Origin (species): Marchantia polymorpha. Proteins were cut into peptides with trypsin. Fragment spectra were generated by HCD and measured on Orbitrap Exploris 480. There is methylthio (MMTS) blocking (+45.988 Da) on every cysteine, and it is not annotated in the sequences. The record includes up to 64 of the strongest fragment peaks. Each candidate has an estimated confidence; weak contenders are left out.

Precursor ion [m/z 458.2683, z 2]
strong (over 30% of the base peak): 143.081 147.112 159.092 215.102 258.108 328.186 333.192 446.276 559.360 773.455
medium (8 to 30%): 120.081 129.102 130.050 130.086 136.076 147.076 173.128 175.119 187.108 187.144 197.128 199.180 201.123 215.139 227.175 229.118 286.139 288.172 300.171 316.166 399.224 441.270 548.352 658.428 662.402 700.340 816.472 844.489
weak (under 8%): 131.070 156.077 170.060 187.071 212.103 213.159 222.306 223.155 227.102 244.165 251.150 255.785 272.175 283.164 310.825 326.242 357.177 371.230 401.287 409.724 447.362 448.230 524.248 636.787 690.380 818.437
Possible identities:
  AADVLLWK | 0.99
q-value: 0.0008
Protein match: Reticulon-like protein (Mp_6g03260, A0AAF6BN29)
Taxon: Marchantia polymorpha
Residues whose order the peaks leave open: none
Assignments:
y2	333.192
b2	143.081
int DVL	328.186
y6	773.455
b3	258.108
y4	559.360
y3	446.276
imm(W)	159.092
int DV	215.102
y1	147.112
y1-H2O	129.102
int DV-CO	187.108
y5	658.428
int ADV	286.139
y7	844.489
int DVLL	441.270
y2-NH3	316.166
y1-NH3	130.086
int ADVL	399.224
int LW	300.171
int LL-CO	199.180
int LL	227.175
int VL	213.159
b4	357.177
int LW-CO	272.175
int VLL	326.242
int AD	187.071